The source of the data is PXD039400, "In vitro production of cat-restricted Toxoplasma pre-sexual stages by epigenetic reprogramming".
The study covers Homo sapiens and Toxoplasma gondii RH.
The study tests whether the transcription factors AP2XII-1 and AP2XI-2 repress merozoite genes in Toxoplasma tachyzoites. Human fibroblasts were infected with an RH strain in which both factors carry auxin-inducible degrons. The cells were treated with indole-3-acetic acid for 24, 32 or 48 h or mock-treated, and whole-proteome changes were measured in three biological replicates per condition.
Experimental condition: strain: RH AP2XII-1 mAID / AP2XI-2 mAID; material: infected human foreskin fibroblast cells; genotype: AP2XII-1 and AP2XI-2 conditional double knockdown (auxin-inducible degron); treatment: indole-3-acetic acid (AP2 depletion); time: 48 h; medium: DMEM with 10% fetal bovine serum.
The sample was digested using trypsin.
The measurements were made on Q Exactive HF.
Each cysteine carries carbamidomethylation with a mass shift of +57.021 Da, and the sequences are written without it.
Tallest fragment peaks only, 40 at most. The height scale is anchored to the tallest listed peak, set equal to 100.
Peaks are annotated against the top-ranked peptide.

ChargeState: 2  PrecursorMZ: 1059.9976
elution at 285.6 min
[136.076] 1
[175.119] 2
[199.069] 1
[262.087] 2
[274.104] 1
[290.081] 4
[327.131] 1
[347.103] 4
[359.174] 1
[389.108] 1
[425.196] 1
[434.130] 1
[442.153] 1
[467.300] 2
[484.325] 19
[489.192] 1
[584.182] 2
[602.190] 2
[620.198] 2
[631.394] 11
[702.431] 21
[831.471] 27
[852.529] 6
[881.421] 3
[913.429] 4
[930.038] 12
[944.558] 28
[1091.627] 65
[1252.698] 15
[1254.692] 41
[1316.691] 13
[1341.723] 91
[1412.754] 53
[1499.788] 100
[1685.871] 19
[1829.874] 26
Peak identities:
y1	175.119
y4	484.325
y5	631.394
y6	702.431
y7	831.471
y8	944.558
y9	1091.627
y10	1254.692
y11	1341.723
y12	1412.754
y13	1499.788
y15	1685.871
b2	290.081
b3	347.103
b4	434.130
b6	620.198
y4-NH3	467.300
b6-H2O	602.190
a2	262.087
int EGS	274.104
Imm-Y	136.076
Proposed sequence: CEGSGESASYFLEAFPVLR [99%]
Molecular formula: C94H139N23O31S
Monoisotopic mass: 2117.9728 Da
Explained intensity: 85%
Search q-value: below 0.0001
From protein: RNA helicase-1 (BN1205_105920, B6KVH6)
Residues: 227-245